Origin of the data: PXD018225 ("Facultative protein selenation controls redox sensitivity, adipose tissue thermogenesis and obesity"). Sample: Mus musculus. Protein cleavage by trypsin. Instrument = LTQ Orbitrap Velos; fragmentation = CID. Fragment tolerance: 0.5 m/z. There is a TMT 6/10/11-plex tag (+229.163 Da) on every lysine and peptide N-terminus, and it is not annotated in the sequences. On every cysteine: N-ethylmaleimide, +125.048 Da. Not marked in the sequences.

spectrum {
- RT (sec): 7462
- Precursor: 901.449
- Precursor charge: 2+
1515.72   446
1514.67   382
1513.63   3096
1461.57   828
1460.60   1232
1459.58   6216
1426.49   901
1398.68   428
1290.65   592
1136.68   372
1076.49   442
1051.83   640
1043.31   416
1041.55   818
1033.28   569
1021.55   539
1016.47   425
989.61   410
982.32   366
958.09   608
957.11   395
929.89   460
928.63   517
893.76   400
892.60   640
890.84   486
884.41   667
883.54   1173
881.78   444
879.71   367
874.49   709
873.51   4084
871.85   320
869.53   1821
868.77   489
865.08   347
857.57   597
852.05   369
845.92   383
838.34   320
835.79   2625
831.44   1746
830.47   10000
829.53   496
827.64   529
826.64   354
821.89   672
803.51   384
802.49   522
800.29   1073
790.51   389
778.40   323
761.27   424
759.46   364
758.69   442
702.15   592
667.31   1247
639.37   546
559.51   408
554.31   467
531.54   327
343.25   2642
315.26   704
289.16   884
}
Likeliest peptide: LPCIFICEN(deam)NR (98%)
PTMs: deamidation on N9
Formula: C77[13C]4H125N18[15N]O23S2
Bond coverage: 6 of 10
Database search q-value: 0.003
Protein: Pyruvate dehydrogenase E1 component subunit alpha, somatic form, mitochondrial (Pdha1, P35486)
Species: Mus musculus
Measured neutral mass: 1800.883 Da
Stretches of unproven order: P2-I4, C7-E8, N10-R11
Assigned peaks: 289.16 [y2], 315.26 [a1], 343.25 [b1], 761.27 [y5], 892.60 [precursor-H2O++], 928.63 [b5], 1021.55 [y7], 1041.55 [b6], 1398.68 [b8], 1459.58 [y10], 1460.60 [y10 isotope], 1513.63 [b9], 1514.67 [b9 isotope]